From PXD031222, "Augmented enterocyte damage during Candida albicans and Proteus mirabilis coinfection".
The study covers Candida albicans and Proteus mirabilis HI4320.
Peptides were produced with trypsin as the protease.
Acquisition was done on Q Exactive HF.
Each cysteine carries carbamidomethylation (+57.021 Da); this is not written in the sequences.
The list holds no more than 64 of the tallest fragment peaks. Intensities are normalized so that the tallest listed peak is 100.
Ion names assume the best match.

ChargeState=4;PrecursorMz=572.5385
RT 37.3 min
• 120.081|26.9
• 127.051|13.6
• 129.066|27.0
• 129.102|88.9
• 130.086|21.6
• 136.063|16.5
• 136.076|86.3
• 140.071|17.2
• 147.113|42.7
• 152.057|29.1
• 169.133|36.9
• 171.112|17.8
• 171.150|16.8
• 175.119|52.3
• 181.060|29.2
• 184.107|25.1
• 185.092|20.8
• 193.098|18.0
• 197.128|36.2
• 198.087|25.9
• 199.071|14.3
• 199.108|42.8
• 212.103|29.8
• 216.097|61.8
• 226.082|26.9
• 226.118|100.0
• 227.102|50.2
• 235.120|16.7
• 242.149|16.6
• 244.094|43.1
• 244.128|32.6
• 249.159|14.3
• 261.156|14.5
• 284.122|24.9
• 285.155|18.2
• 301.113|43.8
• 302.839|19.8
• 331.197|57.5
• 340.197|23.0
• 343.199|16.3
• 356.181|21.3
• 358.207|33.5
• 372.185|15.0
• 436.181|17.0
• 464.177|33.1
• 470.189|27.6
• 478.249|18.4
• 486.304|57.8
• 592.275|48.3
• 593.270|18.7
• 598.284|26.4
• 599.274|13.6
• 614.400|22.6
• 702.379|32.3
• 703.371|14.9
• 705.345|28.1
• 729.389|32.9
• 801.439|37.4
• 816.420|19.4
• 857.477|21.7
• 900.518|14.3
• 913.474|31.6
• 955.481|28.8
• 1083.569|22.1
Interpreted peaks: 147.113 (y1) | 261.156 (y2) | 358.207 (y3) | 486.304 (y4) | 729.389 (y7) | 955.481 (y9) | 478.249 (y9++) | 372.185 (b3) | 592.275 (b5) | 705.345 (b6) | 129.102 (y1-H2O) | 130.086 (y1-NH3) | 244.128 (y2-NH3) | 340.197 (y3-H2O) | 226.118 (b2-NH3) | 244.094 (internal GAD) | 284.122 (internal PEG) | 285.155 (internal LGN) | 301.113 (internal NEG) | 464.177 (internal NEGY) | 470.189 (internal PEGAD) | 598.284 (internal PEGADK) | 136.076 (imm. Y)
Likeliest peptide: KNEGYLQSQLGNPEGADKPNK, strong, 85%
Elemental formula: C97H155N29O35 | Calculated monoisotopic mass: 2286.1240 Da | Protein's organism: Proteus mirabilis | Residues whose order the peaks leave open: K1-E3, G4-Y5, Q7-N12, P13-E14, G15-D17